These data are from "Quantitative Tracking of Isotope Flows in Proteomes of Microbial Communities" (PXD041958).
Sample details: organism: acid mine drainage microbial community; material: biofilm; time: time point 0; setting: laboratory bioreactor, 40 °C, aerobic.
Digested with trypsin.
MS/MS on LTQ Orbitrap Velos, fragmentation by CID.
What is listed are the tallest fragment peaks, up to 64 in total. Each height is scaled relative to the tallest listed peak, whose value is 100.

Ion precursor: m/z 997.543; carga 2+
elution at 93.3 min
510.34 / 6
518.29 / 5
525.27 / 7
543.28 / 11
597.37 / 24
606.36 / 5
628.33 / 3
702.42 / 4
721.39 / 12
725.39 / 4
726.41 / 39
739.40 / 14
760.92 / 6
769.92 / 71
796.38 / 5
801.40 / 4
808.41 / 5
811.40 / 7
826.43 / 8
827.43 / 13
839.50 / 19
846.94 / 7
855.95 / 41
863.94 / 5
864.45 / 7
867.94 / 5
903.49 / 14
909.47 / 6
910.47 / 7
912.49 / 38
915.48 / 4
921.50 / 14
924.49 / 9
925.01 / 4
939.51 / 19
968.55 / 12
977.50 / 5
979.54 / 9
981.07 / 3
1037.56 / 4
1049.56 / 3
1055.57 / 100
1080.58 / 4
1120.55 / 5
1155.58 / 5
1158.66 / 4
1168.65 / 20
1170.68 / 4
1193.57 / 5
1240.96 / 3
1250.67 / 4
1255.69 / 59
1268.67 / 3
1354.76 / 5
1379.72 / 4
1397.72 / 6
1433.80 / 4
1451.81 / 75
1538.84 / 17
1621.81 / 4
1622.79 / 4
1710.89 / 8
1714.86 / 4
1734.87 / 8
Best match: GLIGDSPVSISELESHILK
Chance of being right: 99%
Molecular formula: C88H148N22O30 | Calculated monoisotopic mass: 1993.0732 Da | Cleavages seen: 17 of 18 | Observed mass: 1993.071 Da | Stretches of unproven order: G1-L2
Ions assigned:
510.34 / 6 [y4]
518.29 / 5 [unassigned]
525.27 / 7 [b6-18]
543.28 / 11 [b6]
597.37 / 24 [y5]
606.36 / 5 [unassigned]
628.33 / 3 [unassigned]
702.42 / 4 [unassigned]
721.39 / 12 [b8-18]
725.39 / 4 [unassigned]
726.41 / 39 [y6]
739.40 / 14 [b8]
760.92 / 6 [y14-18^2+]
769.92 / 71 [y14^2+]
796.38 / 5 [unassigned]
801.40 / 4 [unassigned]
808.41 / 5 [unassigned]
811.40 / 7 [b16^2+]
826.43 / 8 [b9]
827.43 / 13 [y15^2+]
839.50 / 19 [y7]
846.94 / 7 [y16-18^2+]
855.95 / 41 [y16^2+]
863.94 / 5 [unassigned]
864.45 / 7 [unassigned]
867.94 / 5 [b17^2+]
903.49 / 14 [y17-18^2+]
909.47 / 6 [unassigned]
910.47 / 7 [unassigned]
912.49 / 38 [y17^2+]
915.48 / 4 [b18-18^2+]
921.50 / 14 [b10-18]
924.49 / 9 [b18^2+]
925.01 / 4 [unassigned]
939.51 / 19 [b10]
968.55 / 12 [y8]
977.50 / 5 [unassigned]
979.54 / 9 [unassigned]
981.07 / 3 [unassigned]
1037.56 / 4 [y9-18]
1049.56 / 3 [unassigned]
1055.57 / 100 [y9]
1080.58 / 4 [unassigned]
1120.55 / 5 [unassigned]
1155.58 / 5 [unassigned]
1158.66 / 4 [unassigned]
1168.65 / 20 [y10]
1170.68 / 4 [unassigned]
1193.57 / 5 [unassigned]
1240.96 / 3 [unassigned]
1250.67 / 4 [b13-18]
1255.69 / 59 [y11]
1268.67 / 3 [b13]
1354.76 / 5 [y12]
1379.72 / 4 [unassigned]
1397.72 / 6 [b14]
1433.80 / 4 [y13-18]
1451.81 / 75 [y13]
1538.84 / 17 [y14]
1621.81 / 4 [b16]
1622.79 / 4 [unassigned]
1710.89 / 8 [y16]
1714.86 / 4 [unassigned]
1734.87 / 8 [unassigned]